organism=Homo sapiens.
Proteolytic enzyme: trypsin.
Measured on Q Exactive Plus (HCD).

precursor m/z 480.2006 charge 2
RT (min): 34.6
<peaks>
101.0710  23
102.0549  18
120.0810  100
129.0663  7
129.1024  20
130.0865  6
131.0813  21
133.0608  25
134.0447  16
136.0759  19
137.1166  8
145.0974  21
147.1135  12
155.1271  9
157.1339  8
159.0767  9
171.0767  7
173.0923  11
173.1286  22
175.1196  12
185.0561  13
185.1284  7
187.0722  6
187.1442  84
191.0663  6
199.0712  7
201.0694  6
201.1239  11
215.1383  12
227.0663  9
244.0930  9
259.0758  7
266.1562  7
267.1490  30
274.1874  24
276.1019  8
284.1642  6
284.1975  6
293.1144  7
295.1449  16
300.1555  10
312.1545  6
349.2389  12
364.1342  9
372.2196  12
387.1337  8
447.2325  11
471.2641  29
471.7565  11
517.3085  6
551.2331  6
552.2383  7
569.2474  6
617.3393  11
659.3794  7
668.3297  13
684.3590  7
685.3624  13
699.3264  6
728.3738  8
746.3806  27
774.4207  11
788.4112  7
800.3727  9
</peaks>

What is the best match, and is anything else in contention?
FFEQM[Oxidation]QN
Certainty: fairly confident, 90%

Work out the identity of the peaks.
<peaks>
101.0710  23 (imm(Q))
102.0549  18 (imm(E))
120.0810  100 (imm(F))
129.0663  7 (n/a)
129.1024  20 (n/a)
130.0865  6 (n/a)
131.0813  21 (n/a)
133.0608  25 (y1)
134.0447  16 (n/a)
136.0759  19 (n/a)
137.1166  8 (n/a)
145.0974  21 (n/a)
147.1135  12 (n/a)
155.1271  9 (n/a)
157.1339  8 (n/a)
159.0767  9 (n/a)
171.0767  7 (n/a)
173.0923  11 (n/a)
173.1286  22 (n/a)
175.1196  12 (n/a)
185.0561  13 (n/a)
185.1284  7 (n/a)
187.0722  6 (n/a)
187.1442  84 (n/a)
191.0663  6 (n/a)
199.0712  7 (n/a)
201.0694  6 (n/a)
201.1239  11 (n/a)
215.1383  12 (n/a)
227.0663  9 (n/a)
244.0930  9 (y2-NH3)
259.0758  7 (n/a)
266.1562  7 (n/a)
267.1490  30 (a2)
274.1874  24 (n/a)
276.1019  8 (n/a)
284.1642  6 (n/a)
284.1975  6 (n/a)
293.1144  7 (n/a)
295.1449  16 (b2)
300.1555  10 (n/a)
312.1545  6 (n/a)
349.2389  12 (n/a)
364.1342  9 (n/a)
372.2196  12 (n/a)
387.1337  8 (n/a)
447.2325  11 (n/a)
471.2641  29 (n/a)
471.7565  11 (n/a)
517.3085  6 (n/a)
551.2331  6 (n/a)
552.2383  7 (b4)
569.2474  6 (n/a)
617.3393  11 (n/a)
659.3794  7 (n/a)
668.3297  13 (n/a)
684.3590  7 (n/a)
685.3624  13 (n/a)
699.3264  6 (n/a)
728.3738  8 (n/a)
746.3806  27 (n/a)
774.4207  11 (n/a)
788.4112  7 (n/a)
800.3727  9 (n/a)
</peaks>

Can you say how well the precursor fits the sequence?
Using the theoretical m/z of 480.2000, one obtains an error of +1.2 ppm.

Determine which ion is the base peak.
m/z 120.0810 corresponds to imm(F), i.e. the immonium ion of phenylalanine.